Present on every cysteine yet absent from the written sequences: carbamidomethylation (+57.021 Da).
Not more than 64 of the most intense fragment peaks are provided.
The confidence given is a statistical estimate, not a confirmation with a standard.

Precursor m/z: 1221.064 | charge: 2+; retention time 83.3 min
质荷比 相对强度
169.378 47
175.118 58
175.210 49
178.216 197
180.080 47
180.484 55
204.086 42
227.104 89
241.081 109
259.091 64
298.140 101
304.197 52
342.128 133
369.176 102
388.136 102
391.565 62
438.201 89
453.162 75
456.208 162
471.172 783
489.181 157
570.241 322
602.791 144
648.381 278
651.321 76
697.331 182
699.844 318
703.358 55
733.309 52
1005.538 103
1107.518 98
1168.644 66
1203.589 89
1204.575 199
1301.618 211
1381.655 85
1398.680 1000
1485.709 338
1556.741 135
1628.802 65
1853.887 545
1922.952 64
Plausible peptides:
1. (+42.01)-SEETVPEAASPPPPQGQPYFDR, 99%
Modifications: acetylation on the N-terminus; Formula: C108H157N27O38; Calculated monoisotopic mass: 2440.1183 Da; Matched intensity: 75%; Backbone bonds with an ion: 12 of 21; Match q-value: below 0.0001; Source protein: Beta-adducin (ADD2, P35612); Location: 2-23; Species: Homo sapiens; Precursor neutral mass: 2440.113 Da
Explained peaks: 1398.680 y12, 471.172 b4-H2O, 1853.887 y17, 1485.709 y13, 570.241 b5-H2O, 699.844 y12++, 1301.618 y11, 1204.575 y10, 697.331 y5, 456.208 int PEAAS, 489.181 b4, 1556.741 y14, 241.081 b2-H2O, 388.136 b3, 369.176 int PEAA, 298.140 int PEA, 1107.518 y9, 227.104 int PE, 1381.655 y12-NH3, 651.321 y11++, 259.091 b2, 175.118 y1

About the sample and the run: The sample originates from Homo sapiens. The digesting enzyme was trypsin. For these measurements the instrument was Orbitrap Fusion Lumos.